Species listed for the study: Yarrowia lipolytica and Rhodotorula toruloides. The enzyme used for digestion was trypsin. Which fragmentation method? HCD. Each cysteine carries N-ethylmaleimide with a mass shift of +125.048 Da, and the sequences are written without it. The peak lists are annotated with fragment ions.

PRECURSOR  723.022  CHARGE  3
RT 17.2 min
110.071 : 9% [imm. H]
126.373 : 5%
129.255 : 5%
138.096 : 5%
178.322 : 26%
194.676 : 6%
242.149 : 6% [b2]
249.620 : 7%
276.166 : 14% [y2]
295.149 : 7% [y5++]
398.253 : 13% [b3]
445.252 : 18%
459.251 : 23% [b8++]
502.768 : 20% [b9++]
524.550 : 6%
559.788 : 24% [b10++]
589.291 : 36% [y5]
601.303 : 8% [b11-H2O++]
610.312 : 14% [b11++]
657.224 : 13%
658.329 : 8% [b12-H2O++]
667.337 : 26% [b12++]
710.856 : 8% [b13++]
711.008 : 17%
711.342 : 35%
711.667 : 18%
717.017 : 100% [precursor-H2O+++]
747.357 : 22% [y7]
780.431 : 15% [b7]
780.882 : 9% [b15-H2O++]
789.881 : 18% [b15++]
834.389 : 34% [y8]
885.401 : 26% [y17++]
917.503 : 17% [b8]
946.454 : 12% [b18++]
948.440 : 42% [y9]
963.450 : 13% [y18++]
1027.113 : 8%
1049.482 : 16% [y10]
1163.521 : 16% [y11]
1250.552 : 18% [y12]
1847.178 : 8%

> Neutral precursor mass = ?
By the relation M = (m/z − 1.00728) × 3, M is 2166.044 Da.

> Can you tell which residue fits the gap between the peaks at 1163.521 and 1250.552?
Peak-to-peak difference 87.031; matches serine (S), residue mass 87.032.

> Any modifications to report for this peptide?
No modifications to list.

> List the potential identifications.
IQRPPTSHSNTNSGTPSETR (confidence 0.99)

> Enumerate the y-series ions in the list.
y2, y5, y7, y8, y9, y10, y11, y12, y17 and y18.